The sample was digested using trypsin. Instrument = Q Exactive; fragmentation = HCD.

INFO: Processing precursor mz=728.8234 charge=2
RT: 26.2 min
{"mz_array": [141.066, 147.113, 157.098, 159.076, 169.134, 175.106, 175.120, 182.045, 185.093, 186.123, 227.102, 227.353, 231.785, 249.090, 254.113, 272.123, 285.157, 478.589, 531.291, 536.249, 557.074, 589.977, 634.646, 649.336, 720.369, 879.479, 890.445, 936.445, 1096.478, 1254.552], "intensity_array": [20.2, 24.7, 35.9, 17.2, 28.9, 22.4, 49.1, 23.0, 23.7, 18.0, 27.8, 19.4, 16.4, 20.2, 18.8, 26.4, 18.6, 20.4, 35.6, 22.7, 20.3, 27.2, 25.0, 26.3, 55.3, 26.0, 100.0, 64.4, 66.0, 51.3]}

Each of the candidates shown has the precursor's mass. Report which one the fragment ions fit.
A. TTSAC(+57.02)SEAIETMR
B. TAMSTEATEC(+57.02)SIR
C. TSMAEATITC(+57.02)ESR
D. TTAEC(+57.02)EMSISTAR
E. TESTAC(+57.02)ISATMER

Which one? A, TTSAC(+57.02)SEAIETMR.

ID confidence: firm
Identified fragments: 175.120 (y1); 536.249 (y4); 649.336 (y5); 720.369 (y6); 936.445 (y8); 1096.478 (y9); 1254.552 (y11); 185.093 (b2-H2O); 272.123 (b3-H2O); 175.106 (a2); 141.066 (int SA-H2O); 159.076 (int SA)